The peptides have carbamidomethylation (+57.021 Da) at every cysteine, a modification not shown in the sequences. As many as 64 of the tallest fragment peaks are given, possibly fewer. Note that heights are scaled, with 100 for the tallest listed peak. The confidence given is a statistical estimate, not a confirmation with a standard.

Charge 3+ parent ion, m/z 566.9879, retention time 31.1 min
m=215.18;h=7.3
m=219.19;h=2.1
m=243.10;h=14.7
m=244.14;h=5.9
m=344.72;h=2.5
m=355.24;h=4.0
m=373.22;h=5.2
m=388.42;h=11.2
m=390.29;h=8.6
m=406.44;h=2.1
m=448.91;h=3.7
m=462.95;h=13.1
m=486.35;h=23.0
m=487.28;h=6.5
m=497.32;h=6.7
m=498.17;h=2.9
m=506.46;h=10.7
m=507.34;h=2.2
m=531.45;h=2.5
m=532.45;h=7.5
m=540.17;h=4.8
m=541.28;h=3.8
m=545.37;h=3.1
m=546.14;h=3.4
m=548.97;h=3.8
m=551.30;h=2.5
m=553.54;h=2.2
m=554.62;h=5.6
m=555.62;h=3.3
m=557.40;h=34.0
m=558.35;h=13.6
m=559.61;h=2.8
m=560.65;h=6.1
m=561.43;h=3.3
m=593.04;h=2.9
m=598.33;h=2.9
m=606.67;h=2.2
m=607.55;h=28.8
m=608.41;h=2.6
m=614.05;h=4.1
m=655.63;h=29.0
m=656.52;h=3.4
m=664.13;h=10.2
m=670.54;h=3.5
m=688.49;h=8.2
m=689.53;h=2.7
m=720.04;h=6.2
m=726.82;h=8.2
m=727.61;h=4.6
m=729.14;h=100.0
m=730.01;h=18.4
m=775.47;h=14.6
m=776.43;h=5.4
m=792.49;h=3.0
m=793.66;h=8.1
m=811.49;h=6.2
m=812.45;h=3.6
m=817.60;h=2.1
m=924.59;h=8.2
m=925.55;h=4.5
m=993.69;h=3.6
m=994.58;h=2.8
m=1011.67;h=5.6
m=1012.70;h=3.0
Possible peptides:
* IEFPKPVISMAIEPK | firm
Formula: C80H131N17O21S
Intensity explained: 71%
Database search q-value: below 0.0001
Measured neutral mass: 1697.942 Da
Matched peaks: 215.18 a2, 243.10 b2, 355.24 y3-H2O, 373.22 y3, 388.42 y7 2+, 390.29 b3, 406.44 b7 2+, 462.95 b8 2+, 486.35 y4, 506.46 b9 2+, 557.40 y5, 558.35 y5 iso1, 607.55 b11 2+, 655.63 y12 2+, 664.13 b12 2+, 688.49 y6, 689.53 y6 iso1, 729.14 y13 2+, 775.47 y7, 776.43 y7 iso1, 793.66 y14 2+, 811.49 b7, 812.45 b7 iso1, 924.59 b8, 925.55 b8 iso1, 1011.67 b9, 1012.70 b9 iso1

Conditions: This one is from Eubacterium limosum. Conditions of this sample: strain: ATCC 8486; material: cells; medium: defined medium with 50 mM proline betaine; treatment: growth substrate proline betaine. The protease used was trypsin. Acquisition was done on Orbitrap Fusion. Expect fragment mass errors of up to 0.5 m/z.